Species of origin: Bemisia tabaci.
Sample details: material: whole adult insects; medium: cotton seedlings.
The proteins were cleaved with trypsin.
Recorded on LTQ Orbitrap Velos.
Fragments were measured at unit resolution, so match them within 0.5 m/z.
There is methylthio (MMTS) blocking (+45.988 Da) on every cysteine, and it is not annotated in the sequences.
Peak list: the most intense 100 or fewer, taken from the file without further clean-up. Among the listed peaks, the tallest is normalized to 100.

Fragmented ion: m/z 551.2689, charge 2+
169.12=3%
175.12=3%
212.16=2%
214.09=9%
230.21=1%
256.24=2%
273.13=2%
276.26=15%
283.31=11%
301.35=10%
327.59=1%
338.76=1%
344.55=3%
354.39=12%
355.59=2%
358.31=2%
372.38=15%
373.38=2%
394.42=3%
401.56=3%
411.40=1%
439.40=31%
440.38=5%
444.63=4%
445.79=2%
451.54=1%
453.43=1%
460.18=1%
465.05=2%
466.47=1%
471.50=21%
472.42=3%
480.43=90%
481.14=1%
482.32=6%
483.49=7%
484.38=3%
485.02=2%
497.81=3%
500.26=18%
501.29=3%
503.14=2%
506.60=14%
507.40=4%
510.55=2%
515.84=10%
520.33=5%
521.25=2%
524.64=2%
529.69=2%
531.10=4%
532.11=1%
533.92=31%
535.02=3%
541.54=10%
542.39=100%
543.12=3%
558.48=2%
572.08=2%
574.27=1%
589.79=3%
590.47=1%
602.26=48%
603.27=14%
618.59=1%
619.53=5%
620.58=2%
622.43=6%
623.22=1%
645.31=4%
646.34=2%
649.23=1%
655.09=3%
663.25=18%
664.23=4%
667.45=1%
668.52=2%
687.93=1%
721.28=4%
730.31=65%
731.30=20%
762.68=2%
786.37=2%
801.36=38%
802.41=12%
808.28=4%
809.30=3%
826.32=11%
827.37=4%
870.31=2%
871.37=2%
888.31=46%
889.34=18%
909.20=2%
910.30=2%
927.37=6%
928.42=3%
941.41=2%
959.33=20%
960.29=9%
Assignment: AAASAQYYTR 0.99
Modified residues: none
Molecular formula: C48H72N14O16
Monoisotopic mass: 1100.5251 Da
Error: -1.7 ppm
Matched intensity: 75%
Bonds covered: 9 of 9
From protein: Pyruvate dehydrogenase E1 component subunit alpha (BEMITA_LOCUS9060, A0A7S5LJX1)
Residues: 235-244
Neutral mass: 1100.523 Da
Order not fixed by the main ion series: none
Fragment annotation:
175.12,y1
214.09,b3
273.13,a4
276.26,y2
283.31,b4-H2O
301.35,b4
372.38,b5
373.38,b5 iso1
439.40,y3
440.38,y3 iso1
480.43,y8²⁺
482.32,b6-H2O
500.26,b6
501.29,b6 iso1
515.84,y9²⁺
542.39,prec-H2O²⁺
602.26,y4
603.27,y4 iso1
645.31,b7-H2O
663.25,b7
664.23,b7 iso1
730.31,y5
731.30,y5 iso1
801.36,y6
802.41,y6 iso1
808.28,b8-H2O
826.32,b8
827.37,b8 iso1
870.31,y7-H2O
888.31,y7
889.34,y7 iso1
927.37,b9
928.42,b9 iso1
959.33,y8
960.29,y8 iso1